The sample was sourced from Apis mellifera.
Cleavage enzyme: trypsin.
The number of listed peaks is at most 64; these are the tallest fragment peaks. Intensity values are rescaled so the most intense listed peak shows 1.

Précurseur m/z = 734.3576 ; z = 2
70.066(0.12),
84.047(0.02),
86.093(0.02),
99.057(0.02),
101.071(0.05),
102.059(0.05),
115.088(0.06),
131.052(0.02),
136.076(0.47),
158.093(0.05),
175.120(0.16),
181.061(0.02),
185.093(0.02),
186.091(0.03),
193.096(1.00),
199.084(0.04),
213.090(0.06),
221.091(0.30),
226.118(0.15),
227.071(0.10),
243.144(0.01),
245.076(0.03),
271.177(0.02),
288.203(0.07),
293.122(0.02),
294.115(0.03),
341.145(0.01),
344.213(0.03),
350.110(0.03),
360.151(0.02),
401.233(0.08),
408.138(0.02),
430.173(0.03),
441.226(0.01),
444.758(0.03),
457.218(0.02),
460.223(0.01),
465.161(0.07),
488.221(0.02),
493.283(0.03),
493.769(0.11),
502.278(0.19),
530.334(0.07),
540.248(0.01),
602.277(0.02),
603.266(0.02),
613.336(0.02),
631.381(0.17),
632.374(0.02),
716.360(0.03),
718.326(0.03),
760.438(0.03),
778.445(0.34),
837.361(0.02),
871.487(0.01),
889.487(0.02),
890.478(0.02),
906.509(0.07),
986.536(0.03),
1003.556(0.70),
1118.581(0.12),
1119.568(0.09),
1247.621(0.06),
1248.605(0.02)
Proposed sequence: GYEDPQFTELLR
Estimated confidence: 99%
Not ruled out: n/a
Elemental formula: C66H98N16O22; Calculated mass: 1466.7042 Da; Matched intensity: 86%; Backbone bonds with an ion: 9 of 11; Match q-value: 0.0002; Neutral mass: 1466.701 Da; Termini: one end was not made by the enzyme
Labelled peaks: a2 = 193.10 | y8 = 1003.56 | imm Y = 136.08 | y6 = 778.45 | b2 = 221.09 | y8^2+ = 502.28 | y5 = 631.38 | y1 = 175.12 | int PQ = 226.12 | y9 = 1118.58 | imm P = 70.07 | y8-NH3^2+ = 493.77 | y9 isotope = 1119.57 | y7 = 906.51 | y4 = 530.33 | y2 = 288.20 | b4 = 465.16 | y10 = 1247.62 | int DP = 213.09 | imm Q = 101.07 | y1-NH3 = 158.09 | y7-H2O^2+ = 444.76 | y8-H2O^2+ = 493.28 | int PQFTEL = 716.36 | int ED = 245.08 | y8-NH3 = 986.54 | y6-H2O = 760.44 | y5 isotope = 632.37 | y2-NH3 = 271.18 | y7-NH3 = 889.49 | imm E-H2O = 84.05 | y7-NH3 isotope = 890.48 | int DP-CO = 185.09 | y10 isotope = 1248.61 | int DPQF = 488.22 | b7 = 837.36 | int YED = 408.14 | int DPQ = 341.15